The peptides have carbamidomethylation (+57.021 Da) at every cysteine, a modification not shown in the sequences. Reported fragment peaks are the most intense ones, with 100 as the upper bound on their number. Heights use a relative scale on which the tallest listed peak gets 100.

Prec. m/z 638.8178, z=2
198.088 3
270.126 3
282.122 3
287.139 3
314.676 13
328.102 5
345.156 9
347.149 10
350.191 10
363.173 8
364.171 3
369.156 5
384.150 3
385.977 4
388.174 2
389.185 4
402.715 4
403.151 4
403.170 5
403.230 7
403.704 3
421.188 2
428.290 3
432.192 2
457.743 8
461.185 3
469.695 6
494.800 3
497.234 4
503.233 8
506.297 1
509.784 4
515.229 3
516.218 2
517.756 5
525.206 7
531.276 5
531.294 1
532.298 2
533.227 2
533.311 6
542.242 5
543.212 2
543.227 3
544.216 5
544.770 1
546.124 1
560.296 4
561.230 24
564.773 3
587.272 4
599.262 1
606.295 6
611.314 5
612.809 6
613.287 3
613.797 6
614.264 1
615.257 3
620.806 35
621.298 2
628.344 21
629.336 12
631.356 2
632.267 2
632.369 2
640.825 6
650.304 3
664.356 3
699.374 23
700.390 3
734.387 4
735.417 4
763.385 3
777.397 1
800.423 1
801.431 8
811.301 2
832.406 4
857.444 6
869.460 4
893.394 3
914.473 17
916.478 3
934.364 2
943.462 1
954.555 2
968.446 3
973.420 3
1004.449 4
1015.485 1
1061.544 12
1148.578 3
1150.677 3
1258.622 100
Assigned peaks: 403.230 (y3 +EVR), 531.294 (y4 +Q), 628.344 (y5 +P), 699.374 (y6 +A), 350.191 (y6++), 800.423 (y7 +T), 857.444 (y8 +G), 914.473 (y9 +G), 457.743 (y9++), 1061.544 (y10 +F), 531.276 (y10++), 1148.578 (y11 +S), 363.173 (b3 +QSF), 611.314 (y5-NH3), 198.088 (b2-H2O), 345.156 (b3-H2O), 561.230 (b6-NH3), 632.267 (b7-NH3)
Candidate peptides:
1) QSFGGTAPQEVR	99%
Modifications: none
Elemental formula: C54H85N17O19
Monoisotopic mass: 1275.6208 Da
Intensity explained: 29%
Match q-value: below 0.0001
Taxon: Brucella abortus
Residues whose order the peaks leave open: E10-R12

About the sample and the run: Sample from Brucella abortus. Experimental condition: material: cell lysate; extract: Strep-tag affinity pull-down of MpcA (MagStrep XT beads). Digestion enzyme: trypsin. The instrument in this experiment was timsTOF Pro.